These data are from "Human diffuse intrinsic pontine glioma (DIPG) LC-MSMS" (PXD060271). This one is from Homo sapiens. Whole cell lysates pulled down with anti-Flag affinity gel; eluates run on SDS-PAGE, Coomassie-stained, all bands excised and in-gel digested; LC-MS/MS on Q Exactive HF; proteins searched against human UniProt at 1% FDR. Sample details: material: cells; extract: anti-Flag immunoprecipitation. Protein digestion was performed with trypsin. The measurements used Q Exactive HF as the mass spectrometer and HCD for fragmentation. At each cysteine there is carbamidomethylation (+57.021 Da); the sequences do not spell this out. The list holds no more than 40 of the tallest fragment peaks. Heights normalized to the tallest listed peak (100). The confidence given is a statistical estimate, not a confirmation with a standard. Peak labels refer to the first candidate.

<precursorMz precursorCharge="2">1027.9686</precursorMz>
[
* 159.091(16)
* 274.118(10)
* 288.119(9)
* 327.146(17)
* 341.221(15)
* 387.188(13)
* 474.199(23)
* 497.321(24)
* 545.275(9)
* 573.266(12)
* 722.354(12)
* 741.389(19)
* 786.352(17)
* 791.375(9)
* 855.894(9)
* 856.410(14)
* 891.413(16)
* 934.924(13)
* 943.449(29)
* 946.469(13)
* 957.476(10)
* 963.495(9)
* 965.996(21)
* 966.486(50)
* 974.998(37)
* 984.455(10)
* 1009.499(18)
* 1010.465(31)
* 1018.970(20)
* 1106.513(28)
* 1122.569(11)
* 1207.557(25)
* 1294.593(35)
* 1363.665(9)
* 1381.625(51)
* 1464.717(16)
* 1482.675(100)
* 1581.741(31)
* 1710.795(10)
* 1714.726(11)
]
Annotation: 341.221 is y3 | 497.321 is y4 | 741.389 is y6 | 856.410 is y7 | 943.449 is y8 | 1106.513 is y9 | 1207.557 is y10 | 1294.593 is y11 | 1381.625 is y12 | 1482.675 is y13 | 1581.741 is y14 | 791.375 is y14^2 | 1710.795 is y15 | 855.894 is y15^2 | 891.413 is y16^2 | 934.924 is y17^2 | 274.118 is b2 | 474.199 is b4 | 573.266 is b5 | 1714.726 is b15 | 327.146 is b3-H2O | 545.275 is a5 | 1018.970 is precursor-H2O^2 | 288.119 is internal SAE | 387.188 is internal SAEV | 159.091 is imm W
Match: WSAEVTSSTYSDEDRPPK
Reliability: near certain
Molecular formula: C88H131N23O34
Organism: Homo sapiens
Precursor neutral mass: 2053.923 Da
Residues the ladder does not order: E13-D14, P16-K18